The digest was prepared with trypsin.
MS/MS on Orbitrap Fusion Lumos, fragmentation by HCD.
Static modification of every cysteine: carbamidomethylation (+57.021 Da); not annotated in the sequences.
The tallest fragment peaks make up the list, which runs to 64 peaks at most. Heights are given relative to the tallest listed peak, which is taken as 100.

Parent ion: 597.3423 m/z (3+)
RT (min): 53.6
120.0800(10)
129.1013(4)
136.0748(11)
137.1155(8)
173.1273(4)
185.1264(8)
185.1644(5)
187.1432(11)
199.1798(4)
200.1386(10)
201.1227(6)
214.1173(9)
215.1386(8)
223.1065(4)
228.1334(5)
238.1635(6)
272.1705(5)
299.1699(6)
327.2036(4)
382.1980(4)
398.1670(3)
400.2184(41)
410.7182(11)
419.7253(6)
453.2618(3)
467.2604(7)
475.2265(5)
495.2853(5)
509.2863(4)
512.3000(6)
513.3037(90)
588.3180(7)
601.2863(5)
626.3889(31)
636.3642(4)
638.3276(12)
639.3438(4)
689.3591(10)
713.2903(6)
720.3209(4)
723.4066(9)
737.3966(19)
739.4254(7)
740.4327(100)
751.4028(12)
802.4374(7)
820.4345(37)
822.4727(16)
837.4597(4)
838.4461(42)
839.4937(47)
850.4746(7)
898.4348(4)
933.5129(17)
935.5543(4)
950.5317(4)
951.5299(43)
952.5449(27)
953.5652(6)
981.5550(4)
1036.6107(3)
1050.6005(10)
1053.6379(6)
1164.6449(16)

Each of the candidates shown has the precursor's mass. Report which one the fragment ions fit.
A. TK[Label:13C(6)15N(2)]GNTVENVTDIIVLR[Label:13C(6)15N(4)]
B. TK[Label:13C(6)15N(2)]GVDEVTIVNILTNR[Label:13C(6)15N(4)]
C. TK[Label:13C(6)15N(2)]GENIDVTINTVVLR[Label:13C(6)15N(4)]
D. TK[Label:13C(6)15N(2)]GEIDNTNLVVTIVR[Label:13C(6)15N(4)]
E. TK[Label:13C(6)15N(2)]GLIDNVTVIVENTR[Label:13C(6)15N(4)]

Option: B; peptide: TK[Label:13C(6)15N(2)]GVDEVTIVNILTNR[Label:13C(6)15N(4)]. Match counts for b and y ions: 2 for A, 17 for B, 2 for C, 2 for D and 4 for E.

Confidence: secure
Peaks accounted for: 740.4327 [y6] | 513.3037 [y4] | 839.4937 [y7] | 951.5299 [b9] | 838.4461 [b8] | 400.2184 [y3] | 820.4345 [b8-H2O] | 626.3889 [y5] | 737.3966 [b7] | 933.5129 [b9-H2O] | 1164.6449 [b11] | 822.4727 [y7-NH3] | 638.3276 [b6] | 410.7182 [b8-H2O^2+] | 187.1432 [internal TI-CO] | 200.1386 [internal NI-CO] | 1050.6005 [b10] | 723.4066 [y6-NH3] | 185.1264 [y1] | 215.1386 [internal TI] | 467.2604 [b9-H2O^2+] | 739.4254 [y13-H2O^2+] | 201.1227 [internal VT] | 238.1635 [b2] | 1053.6379 [y9] | 419.7253 [b8^2+] | 299.1699 [y2] | 495.2853 [y4-H2O] | 228.1334 [internal NI] | 935.5543 [y8-NH3] | 509.2863 [b5] | 327.2036 [internal IVN] | 1036.6107 [y9-NH3]